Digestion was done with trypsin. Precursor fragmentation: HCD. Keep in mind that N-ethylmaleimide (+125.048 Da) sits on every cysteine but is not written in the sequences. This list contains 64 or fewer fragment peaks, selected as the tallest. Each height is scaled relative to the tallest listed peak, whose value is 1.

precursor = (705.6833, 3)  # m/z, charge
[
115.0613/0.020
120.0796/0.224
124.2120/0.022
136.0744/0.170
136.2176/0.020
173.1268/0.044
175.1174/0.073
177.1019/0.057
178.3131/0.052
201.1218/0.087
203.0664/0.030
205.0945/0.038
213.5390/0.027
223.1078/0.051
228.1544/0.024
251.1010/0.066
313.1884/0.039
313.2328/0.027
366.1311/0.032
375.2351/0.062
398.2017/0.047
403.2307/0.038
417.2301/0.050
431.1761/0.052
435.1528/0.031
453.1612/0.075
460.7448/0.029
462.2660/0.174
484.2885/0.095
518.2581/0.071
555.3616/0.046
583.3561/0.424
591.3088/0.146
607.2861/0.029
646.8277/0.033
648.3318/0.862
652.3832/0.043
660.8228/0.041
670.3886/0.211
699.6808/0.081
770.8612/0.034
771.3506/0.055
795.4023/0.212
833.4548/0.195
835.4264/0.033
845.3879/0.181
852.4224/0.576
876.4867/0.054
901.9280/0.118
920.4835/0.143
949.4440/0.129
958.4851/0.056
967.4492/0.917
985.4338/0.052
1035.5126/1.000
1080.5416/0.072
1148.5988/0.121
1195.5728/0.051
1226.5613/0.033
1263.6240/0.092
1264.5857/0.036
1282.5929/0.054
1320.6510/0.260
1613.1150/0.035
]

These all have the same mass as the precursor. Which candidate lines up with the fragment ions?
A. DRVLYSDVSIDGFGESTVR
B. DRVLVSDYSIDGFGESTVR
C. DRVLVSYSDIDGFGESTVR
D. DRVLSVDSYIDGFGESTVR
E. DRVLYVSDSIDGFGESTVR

C - DRVLVSYSDIDGFGESTVR.

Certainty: 0.99
Fragment ions:
120.0796	Imm-F
136.0744	Imm-Y
173.1268	internal-TV-CO
175.1174	y1
177.1019	b3-H2O++
201.1218	internal-TV
203.0664	internal-SD
223.1078	internal-SY-CO
251.1010	internal-SY
366.1311	internal-YSD
375.2351	y3
398.2017	y7++
417.2301	b7++
431.1761	internal-SDID
453.1612	internal-SYSD
460.7448	b8++
462.2660	y4
484.2885	b4
518.2581	b9++
555.3616	a5
583.3561	b5
591.3088	y5
648.3318	y6
652.3832	b6-H2O
660.8228	b12++
670.3886	b6
699.6808	parent-H2O+++
795.4023	y7
833.4548	b7
852.4224	y8
920.4835	b8
949.4440	y9-H2O
967.4492	y9
1035.5126	b9
1080.5416	y10
1148.5988	b10
1195.5728	y11
1263.6240	b11
1264.5857	y12-H2O
1282.5929	y12
1320.6510	b12